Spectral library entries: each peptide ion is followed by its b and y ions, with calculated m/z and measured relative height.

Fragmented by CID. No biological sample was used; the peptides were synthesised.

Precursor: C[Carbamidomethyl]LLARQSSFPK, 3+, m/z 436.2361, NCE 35
• 147.113 | 1 "y1"
• 244.166 | 5 "y2"
• 274.122 | 14 "b2"
• 307.676 | 1 "b5(2+)"
• 347.182 | 1 "y6(2+)"
• 371.705 | 15 "b6(2+)"
• 387.206 | 9 "b3"
• 391.234 | 4 "y3"
• 415.221 | 3 "b7(2+)"
• 425.233 | 34 "y7(2+)"
• 458.243 | 1 "b4"
• 460.751 | 28 "y8(2+)"
• 478.266 | 3 "y4"
• 517.293 | 100 "y9(2+)"
• 532.271 | 18 "b9(2+)"
• 565.298 | 4 "y5"
• 573.835 | 9 "y10(2+)"
• 580.798 | 2 "b10(2+)"
• 614.344 | 2 "b5"
• 693.357 | 2 "y6"

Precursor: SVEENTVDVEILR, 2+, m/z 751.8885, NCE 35
• 288.203 | 17 "y2"
• 316.150 | 9 "b3"
• 372.716 | 5 "y6(2+)"
• 401.287 | 29 "y3"
• 445.193 | 15 "b4"
• 529.796 | 4 "y9(2+)"
• 530.330 | 100 "y4"
• 559.236 | 10 "b5"
• 594.317 | 2 "y10(2+)"
• 629.398 | 31 "y5"
• 658.838 | 56 "y11(2+)"
• 660.284 | 20 "b6"
• 708.372 | 5 "y12(2+)"
• 744.425 | 83 "y6"
• 759.352 | 3 "b7"
• 843.493 | 85 "y7"
• 874.379 | 10 "b8"
• 944.541 | 49 "y8"
• 973.447 | 28 "b9"
• 1058.584 | 50 "y9"
• 1102.490 | 11 "b10"
• 1187.627 | 29 "y10"
• 1215.574 | 10 "b11"
• 1316.669 | 16 "y11"
• 1328.658 | 6 "b12"

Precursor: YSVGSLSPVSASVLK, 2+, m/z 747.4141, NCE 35
• 251.103 | 2 "b2"
• 260.197 | 2 "y2"
• 359.265 | 2 "y3"
• 407.193 | 2 "b4"
• 444.263 | 2 "y9(2+)"
• 446.297 | 5 "y4"
• 494.225 | 2 "b5"
• 517.334 | 3 "y5"
• 544.322 | 3 "y11(2+)"
• 572.832 | 4 "y12(2+)"
• 604.366 | 10 "y6"
• 607.309 | 10 "b6"
• 622.366 | 21 "y13(2+)"
• 665.882 | 5 "y14(2+)"
• 694.341 | 8 "b7"
• 703.435 | 1 "y7"
• 800.488 | 81 "y8"
• 887.520 | 100 "y9"
• 890.462 | 3 "b9"
• 977.494 | 1 "b10"
• 1000.604 | 32 "y10"
• 1048.531 | 2 "b11"
• 1087.636 | 16 "y11"
• 1144.657 | 38 "y12"
• 1234.631 | 2 "b13"
• 1243.726 | 5 "y13"
• 1330.758 | 1 "y14"
• 1347.715 | 2 "b14"

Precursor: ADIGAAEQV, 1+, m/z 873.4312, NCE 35
• 357.177 | 4 "b4"
• 428.214 | 7 "b5"
• 446.225 | 4 "y4"
• 499.251 | 23 "b6"
• 517.262 | 2 "y5"
• 574.283 | 9 "y6"
• 628.294 | 58 "b7"
• 687.367 | 16 "y7"
• 756.352 | 100 "b8"
• 802.394 | 3 "y8"

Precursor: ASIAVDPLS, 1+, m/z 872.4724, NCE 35
• 272.160 | 1 "b3"
• 316.187 | 8 "y3"
• 343.198 | 5 "b4"
• 431.214 | 15 "y4"
• 442.266 | 6 "b5"
• 530.282 | 5 "y5"
• 557.293 | 31 "b6"
• 601.319 | 7 "y6"
• 654.346 | 11 "b7"
• 714.403 | 8 "y7"
• 767.430 | 100 "b8"
• 801.435 | 2 "y8"

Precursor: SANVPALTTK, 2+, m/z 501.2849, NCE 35
• 147.113 | 2 "y1"
• 159.076 | 3 "b2"
• 248.160 | 7 "y2"
• 273.119 | 11 "b3"
• 315.695 | 2 "y6(2+)"
• 349.208 | 4 "y3"
• 372.188 | 43 "b4"
• 422.250 | 10 "y8(2+)"
• 457.769 | 10 "y9(2+)"
• 462.292 | 3 "y4"
• 469.241 | 18 "b5"
• 533.329 | 2 "y5"
• 540.278 | 1 "b6"
• 630.382 | 100 "y6"
• 653.362 | 3 "b7"
• 729.451 | 8 "y7"
• 754.409 | 11 "b8"
• 843.493 | 16 "y8"
• 855.457 | 8 "b9"

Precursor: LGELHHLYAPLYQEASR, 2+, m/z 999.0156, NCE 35
• 333.188 | 2 "y3"
• 462.231 | 1 "y4"
• 550.298 | 19 "b5"
• 590.289 | 3 "y5"
• 687.357 | 31 "b6"
• 724.370 | 12 "y12(2+)"
• 753.353 | 6 "y6"
• 792.900 | 23 "y13(2+)"
• 800.441 | 44 "b7"
• 832.925 | 4 "b14(2+)"
• 849.442 | 16 "y14(2+)"
• 866.437 | 2 "y7"
• 868.444 | 1 "b15(2+)"
• 913.963 | 6 "y15(2+)"
• 942.474 | 4 "y16(2+)"
• 963.505 | 100 "b8"
• 1034.542 | 89 "b9"
• 1197.590 | 94 "y10"
• 1244.679 | 3 "b11"
• 1310.674 | 61 "y11"
• 1407.742 | 3 "b12"
• 1447.733 | 54 "y12"
• 1535.801 | 2 "b13"
• 1584.792 | 3 "y13"
• 1664.843 | 3 "b14"

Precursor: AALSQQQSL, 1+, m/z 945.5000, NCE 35
• 343.198 | 3 "b4"
• 471.256 | 12 "b5"
• 475.251 | 21 "y4"
• 599.315 | 57 "b6"
• 603.310 | 11 "y5"
• 690.342 | 33 "y6"
• 727.373 | 100 "b7"
• 803.426 | 49 "y7"
• 814.405 | 90 "b8"
• 874.463 | 3 "y8"

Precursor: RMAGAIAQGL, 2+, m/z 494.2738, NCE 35
• 189.123 | 29 "y2"
• 288.149 | 5 "b2"
• 300.668 | 3 "b6(2+)"
• 317.182 | 23 "y3"
• 336.187 | 25 "b7(2+)"
• 359.186 | 5 "b3"
• 388.219 | 41 "y4"
• 400.216 | 25 "b8(2+)"
• 416.207 | 11 "b4"
• 428.727 | 100 "b9(2+)"
• 487.245 | 25 "b5"
• 501.303 | 10 "y5"
• 600.329 | 69 "b6"
• 629.362 | 3 "y7"
• 671.366 | 49 "b7"
• 700.399 | 4 "y8"
• 799.424 | 74 "b8"
• 856.446 | 14 "b9"

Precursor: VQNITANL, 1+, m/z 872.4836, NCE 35
• 317.182 | 1 "y3"
• 342.177 | 15 "b3"
• 418.230 | 7 "y4"
• 455.261 | 38 "b4"
• 531.314 | 8 "y5"
• 556.309 | 24 "b5"
• 627.346 | 100 "b6"
• 645.357 | 23 "y6"
• 741.389 | 67 "b7"
• 773.415 | 14 "y7"

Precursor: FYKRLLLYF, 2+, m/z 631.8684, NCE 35
• 311.139 | 5 "b2"
• 329.150 | 28 "y2"
• 411.255 | 5 "b6(2+)"
• 442.234 | 2 "y3"
• 467.797 | 12 "b7(2+)"
• 476.803 | 10 "y7(2+)"
• 549.329 | 100 "b8(2+)"
• 558.334 | 21 "y8(2+)"
• 595.335 | 6 "b4"
• 708.419 | 6 "b5"
• 821.503 | 34 "b6"
• 824.503 | 9 "y6"
• 934.587 | 52 "b7"
• 952.598 | 13 "y7"
• 1097.651 | 6 "b8"

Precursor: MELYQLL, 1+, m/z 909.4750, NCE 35
• 373.245 | 3 "y3"
• 374.174 | 5 "b3"
• 536.308 | 5 "y4"
• 537.238 | 4 "b4"
• 649.392 | 6 "y5"
• 665.296 | 26 "b5"
• 778.380 | 100 "b6"

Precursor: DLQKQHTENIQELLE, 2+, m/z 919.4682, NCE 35
• 357.177 | 2 "b3"
• 426.222 | 1 "b7(2+)"
• 485.272 | 3 "b4"
• 490.743 | 2 "b8(2+)"
• 503.271 | 1 "y4"
• 547.765 | 2 "b9(2+)"
• 604.307 | 5 "b10(2+)"
• 613.330 | 7 "b5"
• 631.330 | 5 "y5"
• 668.336 | 6 "b11(2+)"
• 677.336 | 1 "y11(2+)"
• 732.857 | 13 "b12(2+)"
• 741.383 | 2 "y12(2+)"
• 744.414 | 7 "y6"
• 750.389 | 8 "b6"
• 789.400 | 47 "b13(2+)"
• 805.413 | 3 "y13(2+)"
• 845.942 | 100 "b14(2+)"
• 851.437 | 8 "b7"
• 858.457 | 3 "y7"
• 861.955 | 68 "y14(2+)"
• 980.480 | 8 "b8"
• 987.499 | 2 "y8"
• 1088.547 | 4 "y9"
• 1094.522 | 6 "b9"
• 1207.607 | 16 "b10"
• 1225.606 | 6 "y10"
• 1335.665 | 11 "b11"
• 1353.664 | 2 "y11"
• 1464.708 | 3 "b12"
• 1481.759 | 2 "y12"
• 1577.792 | 1 "b13"